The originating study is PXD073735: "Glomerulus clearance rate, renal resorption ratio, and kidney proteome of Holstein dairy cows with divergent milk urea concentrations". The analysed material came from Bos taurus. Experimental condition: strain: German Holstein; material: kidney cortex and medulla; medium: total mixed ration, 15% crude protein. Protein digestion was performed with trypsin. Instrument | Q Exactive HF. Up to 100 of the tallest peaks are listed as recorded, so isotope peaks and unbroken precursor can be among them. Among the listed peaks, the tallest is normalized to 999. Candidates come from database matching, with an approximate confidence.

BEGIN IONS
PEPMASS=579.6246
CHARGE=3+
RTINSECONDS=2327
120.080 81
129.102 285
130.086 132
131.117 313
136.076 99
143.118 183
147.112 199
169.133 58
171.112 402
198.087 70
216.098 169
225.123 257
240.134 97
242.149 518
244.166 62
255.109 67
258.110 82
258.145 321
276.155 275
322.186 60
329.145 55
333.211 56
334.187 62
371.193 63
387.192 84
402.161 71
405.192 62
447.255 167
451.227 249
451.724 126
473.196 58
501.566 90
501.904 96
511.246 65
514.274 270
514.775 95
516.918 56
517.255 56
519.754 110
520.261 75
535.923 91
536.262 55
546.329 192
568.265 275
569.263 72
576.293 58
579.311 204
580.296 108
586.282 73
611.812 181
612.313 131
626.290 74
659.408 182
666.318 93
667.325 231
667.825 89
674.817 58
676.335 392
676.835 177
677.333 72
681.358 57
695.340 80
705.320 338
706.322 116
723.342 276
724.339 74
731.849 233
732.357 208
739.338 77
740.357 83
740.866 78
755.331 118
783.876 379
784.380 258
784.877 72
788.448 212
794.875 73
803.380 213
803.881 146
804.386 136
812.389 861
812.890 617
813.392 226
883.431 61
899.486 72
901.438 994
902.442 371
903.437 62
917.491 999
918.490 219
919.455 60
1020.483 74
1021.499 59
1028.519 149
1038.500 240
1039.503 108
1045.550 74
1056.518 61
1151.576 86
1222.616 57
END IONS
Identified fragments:
  147.112 y1
  276.155 y2
  405.192 y3
  568.265 y4
  705.320 y5
  901.438 y7
  451.227 y7 2+
  1038.500 y8
  519.754 y8 2+
  1151.576 y9
  576.293 y9 2+
  1222.616 y10
  611.812 y10 2+
  676.335 y11 2+
  740.357 y12 2+
  783.876 y13 2+
  812.389 y14 2+
  171.112 b2
  258.145 b3
  586.282 b6
  129.102 y1-H2O
  130.086 y1-NH3
  387.192 y3-H2O
  883.431 y7-H2O
  1020.483 y8-H2O
  511.246 y8-NH3 2+
  667.325 y11-H2O 2+
  731.849 y12-NH3 2+
  803.380 y14-H2O 2+
  240.134 b3-H2O
  681.358 b7-H2O
  143.118 a2
  198.087 internal SQ-H2O
  216.098 internal SQ
  258.110 internal QE
  322.186 internal ALH
  329.145 internal QEA
  334.187 internal HPV
  402.161 internal GSQE
  626.290 internal PVHYE
  755.331 internal PVHYEE
  136.076 immonium Y
  520.261 y8 2+ M+1
  569.263 y4 M+1
  612.313 y10 2+ M+1
  667.825 y11-H2O 2+ M+1
  676.835 y11 2+ M+1
  677.333 y11 2+ M+2
  706.322 y5 M+1
  732.357 y12-NH3 2+ M+1
  784.380 y13 2+ M+1
  784.877 y13 2+ M+2
  803.881 y14-H2O 2+ M+1
  804.386 y14-H2O 2+ M+2
  812.890 y14 2+ M+1
  813.392 y14 2+ M+2
  902.442 y7 M+1
  1039.503 y8 M+1
Rank 1: LGSQEALHPVHYEEK
Estimated confidence: 99%
Modified residues: none
Chemical formula: C77H117N21O25
Calculated monoisotopic mass: 1735.8529 Da
Error: -0.6 ppm
Intensity explained: 65%
Cleavages seen: 13 of 14
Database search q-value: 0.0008
Neutral mass: 1735.852 Da
Peptide ends: one end was not made by the enzyme